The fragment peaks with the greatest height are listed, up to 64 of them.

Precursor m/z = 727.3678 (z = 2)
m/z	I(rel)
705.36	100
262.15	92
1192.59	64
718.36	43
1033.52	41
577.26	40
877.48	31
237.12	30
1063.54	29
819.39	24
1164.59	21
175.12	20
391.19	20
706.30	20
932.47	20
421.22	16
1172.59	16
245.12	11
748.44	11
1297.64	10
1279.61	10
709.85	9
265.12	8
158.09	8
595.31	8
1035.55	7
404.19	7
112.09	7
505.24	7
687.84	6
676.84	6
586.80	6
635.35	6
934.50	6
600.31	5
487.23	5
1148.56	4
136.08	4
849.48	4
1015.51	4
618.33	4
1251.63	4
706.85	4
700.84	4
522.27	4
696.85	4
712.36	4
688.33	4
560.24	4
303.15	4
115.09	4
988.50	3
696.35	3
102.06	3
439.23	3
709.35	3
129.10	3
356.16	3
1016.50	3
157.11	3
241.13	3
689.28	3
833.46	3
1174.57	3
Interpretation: TYRTLLEGEESR, probability 0.99
Chemical formula: C61H100N18O23; Calculated monoisotopic mass: 1452.7209 Da; Precursor error: +0.1 ppm; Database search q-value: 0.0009; Protein: Keratin, type II cytoskeletal 1 (KRT1, P04264); Location: 481-492; Protein's organism: Homo sapiens; Precursor neutral mass: 1452.721 Da; Residues the ladder does not order: none
Peak assignments:
* 175.12 = y1
* 262.15 = y2
* 391.19 = y3
* 577.26 = y5
* 706.30 = y6
* 819.39 = y7
* 932.47 = y8
* 1033.52 = y9
* 595.31 = y10^2
* 676.84 = y11^2
* 265.12 = b2
* 421.22 = b3
* 522.27 = b4
* 635.35 = b5
* 748.44 = b6
* 877.48 = b7
* 934.50 = b8
* 1063.54 = b9
* 1192.59 = b10
* 1279.61 = b11
* 157.11 = y1-18
* 158.09 = y1-17
* 245.12 = y2-17
* 560.24 = y5-17
* 689.28 = y6-17
* 1015.51 = y9-18
* 1172.59 = y10-17
* 586.80 = y10-17^2
* 404.19 = b3-17
* 505.24 = b4-17
* 618.33 = b5-17
* 1174.57 = b10-18
* 237.12 = a2
* 849.48 = a7
* 1035.55 = a9
* 1164.59 = a10
* 1251.63 = a11
* 718.36 = prec-18^2
* 102.06 = Imm-E
* 112.09 = Imm-R-17
* 136.08 = Imm-Y

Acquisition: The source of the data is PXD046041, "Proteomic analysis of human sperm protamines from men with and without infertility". The biological source of the sample is Homo sapiens. Peptides were produced with trypsin as the protease. What were the spectra measured on? Orbitrap Fusion Lumos.